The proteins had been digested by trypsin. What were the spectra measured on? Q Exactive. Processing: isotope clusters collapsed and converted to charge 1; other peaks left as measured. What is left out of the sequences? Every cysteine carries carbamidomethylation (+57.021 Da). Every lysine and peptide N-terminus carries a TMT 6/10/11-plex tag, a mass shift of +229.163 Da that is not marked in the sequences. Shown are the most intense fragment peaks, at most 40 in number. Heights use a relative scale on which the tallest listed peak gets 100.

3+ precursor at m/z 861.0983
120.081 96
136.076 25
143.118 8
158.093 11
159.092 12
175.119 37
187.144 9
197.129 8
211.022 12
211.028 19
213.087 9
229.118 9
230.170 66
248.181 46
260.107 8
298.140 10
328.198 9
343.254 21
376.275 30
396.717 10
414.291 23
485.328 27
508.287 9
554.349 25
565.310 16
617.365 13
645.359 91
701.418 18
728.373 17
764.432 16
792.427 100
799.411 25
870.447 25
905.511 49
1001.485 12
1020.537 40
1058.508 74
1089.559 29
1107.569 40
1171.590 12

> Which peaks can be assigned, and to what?
120.081 -> imm(F) | 136.076 -> imm(Y) | 158.093 -> y1-NH3 | 175.119 -> y1 | 229.118 -> int(LD) | 230.170 -> cleaved tag | 260.107 -> int(GMA) | 328.198 -> y3-NH3 | 343.254 -> b1 | 414.291 -> b2 | 485.328 -> b3 | 508.287 -> y4 | 565.310 -> y5 | 617.365 -> a4 | 645.359 -> b4 | 728.373 -> y6 | 764.432 -> a5 | 792.427 -> b5 | 799.411 -> y7 | 870.447 -> y8 | 905.511 -> b6 | 1001.485 -> y9 | 1020.537 -> b7 | 1058.508 -> y10 | 1089.559 -> b8-H2O | 1107.569 -> b8 | 1171.590 -> y11

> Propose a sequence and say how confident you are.
LAACFLDSMATLGMAAYGYGIR
Est. probability: 99%